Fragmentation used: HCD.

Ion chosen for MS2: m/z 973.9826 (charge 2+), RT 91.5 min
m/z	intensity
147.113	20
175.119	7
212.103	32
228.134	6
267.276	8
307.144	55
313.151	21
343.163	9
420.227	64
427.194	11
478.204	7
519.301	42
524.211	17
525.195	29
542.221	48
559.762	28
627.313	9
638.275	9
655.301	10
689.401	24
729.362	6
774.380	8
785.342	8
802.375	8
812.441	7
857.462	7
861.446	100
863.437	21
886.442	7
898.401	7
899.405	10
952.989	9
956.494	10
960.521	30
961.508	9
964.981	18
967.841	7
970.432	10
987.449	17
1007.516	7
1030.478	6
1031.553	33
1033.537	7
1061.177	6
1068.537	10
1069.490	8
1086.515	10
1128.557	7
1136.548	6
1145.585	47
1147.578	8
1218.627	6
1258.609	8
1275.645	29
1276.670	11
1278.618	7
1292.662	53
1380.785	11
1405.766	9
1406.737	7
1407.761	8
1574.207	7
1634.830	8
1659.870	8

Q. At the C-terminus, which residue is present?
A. Lysine [K].

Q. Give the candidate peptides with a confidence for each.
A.
  PNTNDLFNAVGDGIVLC(cam)K, confident, 99%

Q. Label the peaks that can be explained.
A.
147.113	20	y1
175.119	7	none
212.103	32	b2
228.134	6	internal-AVG
267.276	8	none
307.144	55	y2
313.151	21	b3
343.163	9	internal-NDL
420.227	64	y3
427.194	11	b4
478.204	7	none
519.301	42	y4
524.211	17	b5-H2O
525.195	29	b5-NH3
542.221	48	b5
559.762	28	none
627.313	9	a6
638.275	9	b6-NH3
655.301	10	b6
689.401	24	y6
729.362	6	none
774.380	8	a7
785.342	8	b7-NH3
802.375	8	b7
812.441	7	none
857.462	7	none
861.446	100	y8
863.437	21	none
886.442	7	none
898.401	7	b8-H2O
899.405	10	b8-NH3
952.989	9	none
956.494	10	none
960.521	30	y9
961.508	9	none
964.981	18	prec-H2O++
967.841	7	none
970.432	10	b9-NH3
987.449	17	b9
1007.516	7	none
1030.478	6	none
1031.553	33	y10
1033.537	7	none
1061.177	6	none
1068.537	10	none
1069.490	8	b10-NH3
1086.515	10	b10
1128.557	7	y11-NH3
1136.548	6	none
1145.585	47	y11
1147.578	8	none
1218.627	6	none
1258.609	8	none
1275.645	29	y12-NH3
1276.670	11	none
1278.618	7	none
1292.662	53	y12
1380.785	11	none
1405.766	9	y13
1406.737	7	none
1407.761	8	none
1574.207	7	none
1634.830	8	y15
1659.870	8	none

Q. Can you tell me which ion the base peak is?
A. mz=861.446; ion=y8; description=the last 8 residues (GDGIVLCK), charge 1+

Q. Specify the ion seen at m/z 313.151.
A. m/z 313.151 is assigned as b3, that is, the first 3 residues (PNT), charge 1+.

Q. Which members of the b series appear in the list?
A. b2, b3, b4, b5, b6, b7, b9 and b10.

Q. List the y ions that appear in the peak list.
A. y1, y2, y3, y4, y6, y8, y9, y10, y11, y12, y13 and y15.